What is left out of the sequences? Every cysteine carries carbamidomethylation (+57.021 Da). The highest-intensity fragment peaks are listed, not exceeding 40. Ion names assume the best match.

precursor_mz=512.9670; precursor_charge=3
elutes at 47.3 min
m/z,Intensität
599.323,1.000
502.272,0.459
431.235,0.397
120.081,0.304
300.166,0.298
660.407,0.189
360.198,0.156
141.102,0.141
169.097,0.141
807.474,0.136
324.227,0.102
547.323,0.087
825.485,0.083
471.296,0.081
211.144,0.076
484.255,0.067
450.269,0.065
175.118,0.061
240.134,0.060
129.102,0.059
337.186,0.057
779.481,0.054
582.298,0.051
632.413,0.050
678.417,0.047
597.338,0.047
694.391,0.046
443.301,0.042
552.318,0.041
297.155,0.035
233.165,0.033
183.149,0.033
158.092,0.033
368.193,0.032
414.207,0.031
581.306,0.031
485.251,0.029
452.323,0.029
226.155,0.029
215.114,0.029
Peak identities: 175.118 = y1 +R; 360.198 = y4 +GAG; 431.235 = y5 +A; 502.272 = y6 +A; 599.323 = y7 +P; 300.166 = y7++; 678.417 = b6; 825.485 = b7 +F; 158.092 = y1-NH3; 215.114 = y2-NH3; 414.207 = y5-NH3; 485.251 = y6-NH3; 582.298 = y7-NH3; 337.186 = b3-H2O; 169.097 = b3-H2O++; 547.323 = b5-H2O; 660.407 = b6-H2O; 807.474 = b7-H2O; 183.149 = internal-PL-CO; 211.144 = internal-PL; 226.155 = internal-PK; 240.134 = internal-PAA; 297.155 = internal-PAAG; 324.227 = internal-PLL; 368.193 = internal-PAAGA; 452.323 = internal-KPLL; 471.296 = internal-PLLF; 120.081 = imm. F
Peptide candidates:
- EPKPLLFLPAAGAGR: 99%
Mods: none; Formula: C72H117N19O18; Precursor error: -2.1 ppm; Matched intensity: 86%; Backbone bonds with an ion: 7 of 14

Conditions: Sample conditions: run type: standard. How were the ions fragmented? By HCD. Source: synthetic peptides.